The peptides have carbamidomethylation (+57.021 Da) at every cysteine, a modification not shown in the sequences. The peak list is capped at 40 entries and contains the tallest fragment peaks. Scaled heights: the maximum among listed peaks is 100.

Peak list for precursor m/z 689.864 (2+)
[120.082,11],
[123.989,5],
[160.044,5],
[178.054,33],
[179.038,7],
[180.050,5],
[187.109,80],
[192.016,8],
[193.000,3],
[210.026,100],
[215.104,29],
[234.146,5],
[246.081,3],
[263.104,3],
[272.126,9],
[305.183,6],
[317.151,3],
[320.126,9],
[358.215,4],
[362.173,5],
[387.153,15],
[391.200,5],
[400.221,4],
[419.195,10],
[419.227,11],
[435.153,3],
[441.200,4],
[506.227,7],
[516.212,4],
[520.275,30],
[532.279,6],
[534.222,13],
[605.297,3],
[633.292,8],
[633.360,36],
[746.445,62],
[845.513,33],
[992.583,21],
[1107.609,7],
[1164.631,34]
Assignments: {"y2": 234.15, "y3": 305.18, "y4": 419.23, "y5": 520.28, "y6": 633.36, "y7": 746.45, "y8": 845.51, "y9": 992.58, "y10": 1107.61, "y11": 1164.63, "b2": 215.10, "b3": 272.13, "b4": 387.15, "b5": 534.22, "b6": 633.29, "b5-H2O": 516.21, "a2": 187.11, "a5": 506.23, "a6": 605.30, "internal DF": 263.10, "internal GDF": 320.13, "internal DFV": 362.17, "internal ITNA": 400.22, "internal VGDF": 419.20, "F immonium": 120.08}
Proposed peptide: DVGDFVIITNASK [0.99]
Modifications: none; Elemental formula: C61H99N15O21; Calculated mass: 1377.7140 Da; Intensity explained: 70%; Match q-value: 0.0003; Protein: Large ribosomal subunit protein uL13 (rplM, Q1Q7L6); Taxon: Kuenenia stuttgartiensis; Measured neutral mass: 1377.713 Da; Stretches of unproven order: D1-V2, S12-K13

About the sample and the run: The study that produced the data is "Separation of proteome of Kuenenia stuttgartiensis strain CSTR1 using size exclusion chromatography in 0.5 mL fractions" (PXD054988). Organism of origin: Candidatus Kuenenia stuttgartensis. Cell extract of the anammox bacterium Kuenenia stuttgartiensis strain CSTR1 was separated by size exclusion chromatography into 0.5 mL fractions. Each fraction and the crude extract were analysed by shotgun proteomics to map protein elution profiles. The sample: run type: fraction series; strain: CSTR1; material: cell extract; extract: size exclusion fraction F4 (0.5 mL); fraction: F4. Proteolytic enzyme: trypsin. Peptides were fragmented with HCD and the spectra were recorded on Orbitrap Fusion.